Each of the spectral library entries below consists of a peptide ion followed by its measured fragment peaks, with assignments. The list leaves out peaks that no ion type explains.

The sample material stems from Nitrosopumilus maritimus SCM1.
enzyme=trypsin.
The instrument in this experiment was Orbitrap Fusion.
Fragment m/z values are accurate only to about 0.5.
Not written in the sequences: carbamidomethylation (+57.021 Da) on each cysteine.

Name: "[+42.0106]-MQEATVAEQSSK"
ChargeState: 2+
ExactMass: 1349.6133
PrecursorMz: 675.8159
mzs: [129.1,146.0,174.1,302.1,321.2,413.2,431.2,449.3,502.3,560.3,578.4,585.2,649.4,650.4,684.3,748.4,749.5,831.5,849.5,850.5,902.5,920.5,921.5,1031.5,1049.6,1050.6,1160.6]
intensities: [96,205,578,667,256,236,781,218,195,206,481,542,999,212,136,707,247,276,997,368,171,865,365,130,486,296,109]
label: ["y1-18","a1","b1","b2","y3","b3-18","b3","y4","b4","y5-18","y5","b5-18","y6","y6 M+1","b6-18","y7","y7 M+1","y8-18","y8","y8 M+1","b8","y9","y9 M+1","y10-18","y10","y10 M+1","y11-17"]
Reliability: near certain

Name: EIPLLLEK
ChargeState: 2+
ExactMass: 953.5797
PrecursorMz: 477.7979
mzs: [102.1,129.1,147.1,215.2,225.2,243.2,258.2,276.2,322.2,340.3,356.8,389.3,390.3,435.3,453.3,502.4,503.4,538.4,566.4,567.4,615.5,694.5,712.5,713.5]
intensities: [54,226,130,999,58,120,58,95,34,30,764,195,38,39,38,313,87,38,128,29,226,25,812,412]
label: ["a1","y1-18","y1","a2","b2-18","b2","y2-18","y2","b3-18","b3","y6^2","y3","y3 M+1","b4-18","b4","y4","y4 M+1","a5","b5","b5 M+1","y5","y6-18","y6","y6 M+1"]
Reliability: near certain

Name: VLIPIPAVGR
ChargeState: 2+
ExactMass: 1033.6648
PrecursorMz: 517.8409
mzs: [185.2,213.2,250.2,326.3,355.3,411.9,482.3,499.4,500.4,612.5,613.5,709.5,710.5,822.6,823.5]
intensities: [200,496,82,39,52,41,26,353,78,31,12,999,396,72,37]
label: ["a2","b2","y5^2","b3","y7^2","y8^2","y5-17","y5","y5 M+1","y6","y6 M+1","y7","y7 M+1","y8","y8 M+1"]
Reliability: near certain

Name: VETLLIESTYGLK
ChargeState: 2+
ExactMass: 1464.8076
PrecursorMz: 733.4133
mzs: [129.2,136.1,147.1,201.2,229.2,260.2,312.2,317.3,330.2,399.3,415.3,425.3,443.4,462.2,480.4,538.4,556.3,581.4,651.4,668.5,779.4,797.5,910.5,968.6,1023.6,1024.6,1136.7,1137.7,1237.7,1238.7]
intensities: [135,112,123,513,564,90,267,153,390,68,120,203,168,68,109,146,104,127,106,266,92,691,999,77,922,478,240,159,357,304]
label: ["y1-18","imm(Y)","y1","a2","b2","y2","b3-18","y3","b3","y7^2","a4","b4-18","b4","y4-18","y4","b5-18","b5","y5","y6-17 or b6-18","y6","y7-18","y7","y8","b9-18","y9","y9 M+1","y10","y10 M+1","y11","y11 M+1"]
Reliability: near certain

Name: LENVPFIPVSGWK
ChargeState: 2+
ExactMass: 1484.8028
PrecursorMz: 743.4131
mzs: [215.1,243.1,357.2,390.2,428.3,456.3,477.3,673.4,786.5,933.5,1030.6]
intensities: [156,426,999,49,351,149,82,482,64,52,919]
label: ["a2","b2","b3","y3","a4","b4","y4","y6","y7","y8","y9"]
Reliability: near certain